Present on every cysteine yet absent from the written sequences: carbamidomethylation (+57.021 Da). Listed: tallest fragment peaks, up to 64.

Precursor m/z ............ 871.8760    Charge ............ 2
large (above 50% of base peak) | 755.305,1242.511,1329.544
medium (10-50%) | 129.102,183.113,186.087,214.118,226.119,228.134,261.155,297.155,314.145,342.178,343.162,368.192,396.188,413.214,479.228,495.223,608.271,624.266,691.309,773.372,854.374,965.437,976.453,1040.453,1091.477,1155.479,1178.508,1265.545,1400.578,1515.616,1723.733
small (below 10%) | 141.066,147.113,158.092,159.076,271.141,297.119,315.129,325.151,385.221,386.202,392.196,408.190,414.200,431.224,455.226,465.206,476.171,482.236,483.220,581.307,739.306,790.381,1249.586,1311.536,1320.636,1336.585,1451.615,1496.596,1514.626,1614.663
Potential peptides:
1. AGVNASSDWVMESM[Oxidation]NK at M+1 [90%]
Backbone bonds with an ion: 13 of 15; Measured neutral mass: 1741.737 Da (M+1 peak)
Peak assignments: {"147.113": "y1", "261.155": "y2", "408.190": "y3", "495.223": "y4", "624.266": "y5", "755.305": "y6", "854.374": "y7", "1040.453": "y8", "1155.479": "y9", "1242.511": "y10", "1329.544": "y11", "1400.578": "y12", "1514.626": "y13", "228.134": "b3", "342.178": "b4", "413.214": "b5", "129.102": "y1-H2O", "431.224": "y4-CH4SO", "691.309": "y6-CH4SO", "790.381": "y7-CH4SO", "976.453": "y8-CH4SO", "1091.477": "y9-CH4SO", "1178.508": "y10-CH4SO", "1265.545": "y11-CH4SO", "1311.536": "y11-H2O", "1336.585": "y12-CH4SO", "325.151": "b4-NH3", "396.188": "b5-NH3", "482.236": "b6-H2O", "483.220": "b6-NH3", "385.221": "a5", "141.066": "int AS-H2O", "158.092": "int NA-CO", "159.076": "int AS", "186.087": "int NA", "214.118": "int VN", "271.141": "int GVN", "1515.616": "y13 13C"}

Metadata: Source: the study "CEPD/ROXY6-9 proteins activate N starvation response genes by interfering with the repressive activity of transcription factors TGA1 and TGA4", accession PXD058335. The sample was obtained from Arabidopsis thaliana. Conditions of this sample: strain: Col-0; material: root; treatment: biotin 150 µM, 1 h; extract: streptavidin pull-down of biotinylated proteins. Digestion of the proteins employed trypsin. The peptides were measured on Q Exactive HF. Note that fragments of known charge are reported as if singly charged.